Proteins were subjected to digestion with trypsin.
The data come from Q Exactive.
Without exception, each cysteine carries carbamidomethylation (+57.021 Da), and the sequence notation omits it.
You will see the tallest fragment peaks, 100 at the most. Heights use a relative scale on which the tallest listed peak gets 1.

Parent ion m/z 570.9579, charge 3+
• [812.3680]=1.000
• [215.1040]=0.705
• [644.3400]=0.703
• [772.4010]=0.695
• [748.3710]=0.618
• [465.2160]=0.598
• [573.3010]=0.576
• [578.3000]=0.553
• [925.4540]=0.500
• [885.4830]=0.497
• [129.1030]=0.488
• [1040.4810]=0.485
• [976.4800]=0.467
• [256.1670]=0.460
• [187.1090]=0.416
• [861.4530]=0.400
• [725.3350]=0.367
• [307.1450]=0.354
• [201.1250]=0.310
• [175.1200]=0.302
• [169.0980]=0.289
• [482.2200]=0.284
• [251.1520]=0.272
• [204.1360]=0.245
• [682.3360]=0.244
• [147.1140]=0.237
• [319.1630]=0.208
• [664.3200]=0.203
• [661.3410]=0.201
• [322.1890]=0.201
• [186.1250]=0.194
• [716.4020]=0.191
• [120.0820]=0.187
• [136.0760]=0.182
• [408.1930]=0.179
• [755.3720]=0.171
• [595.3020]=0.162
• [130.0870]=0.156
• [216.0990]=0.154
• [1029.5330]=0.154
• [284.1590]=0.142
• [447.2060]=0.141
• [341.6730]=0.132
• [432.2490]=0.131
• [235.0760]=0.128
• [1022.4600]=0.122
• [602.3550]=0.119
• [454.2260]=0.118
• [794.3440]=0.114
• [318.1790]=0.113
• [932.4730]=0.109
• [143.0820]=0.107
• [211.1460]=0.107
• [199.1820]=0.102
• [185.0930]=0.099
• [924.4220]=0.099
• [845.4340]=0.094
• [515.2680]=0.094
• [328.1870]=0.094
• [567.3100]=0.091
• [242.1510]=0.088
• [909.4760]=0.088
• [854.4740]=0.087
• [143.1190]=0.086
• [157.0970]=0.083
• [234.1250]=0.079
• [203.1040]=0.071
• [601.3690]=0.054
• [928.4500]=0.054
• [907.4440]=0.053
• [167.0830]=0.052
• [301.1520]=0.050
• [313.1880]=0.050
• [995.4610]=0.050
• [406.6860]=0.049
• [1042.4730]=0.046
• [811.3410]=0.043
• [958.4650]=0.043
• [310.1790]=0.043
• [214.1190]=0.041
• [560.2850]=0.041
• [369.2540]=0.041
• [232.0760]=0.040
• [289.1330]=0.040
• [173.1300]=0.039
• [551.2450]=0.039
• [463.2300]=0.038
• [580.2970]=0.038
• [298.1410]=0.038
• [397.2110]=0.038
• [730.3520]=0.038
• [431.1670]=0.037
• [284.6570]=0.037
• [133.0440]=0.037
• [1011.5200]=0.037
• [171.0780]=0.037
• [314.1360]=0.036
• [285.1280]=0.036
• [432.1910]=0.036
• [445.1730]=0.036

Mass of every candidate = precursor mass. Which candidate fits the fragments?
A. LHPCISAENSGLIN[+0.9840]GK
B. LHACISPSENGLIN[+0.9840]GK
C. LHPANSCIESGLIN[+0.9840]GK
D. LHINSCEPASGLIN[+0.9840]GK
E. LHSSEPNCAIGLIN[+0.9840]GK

B, sequence LHACISPSENGLIN[+0.9840]GK.

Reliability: 0.98
Fragment annotation: 129.1030 (y1-H2O), 130.0870 (y1-NH3), 133.0440 (C(cam) immonium), 147.1140 (y1), 186.1250 (y2-H2O), 187.1090 (y2-NH3), 204.1360 (y2), 251.1520 (b2), 301.1520 (y3-H2O), 319.1630 (y3), 322.1890 (b3), 341.6730 (b6^2), 432.2490 (y4), 454.2260 (a4), 482.2200 (b4), 515.2680 (y10^2), 567.3100 (a5), 595.3020 (b5), 602.3550 (y6), 664.3200 (b6-H2O), 682.3360 (b6), 716.4020 (y7), 845.4340 (y8), 932.4730 (y9), 995.4610 (b9), 1011.5200 (y10-H2O), 1029.5330 (y10)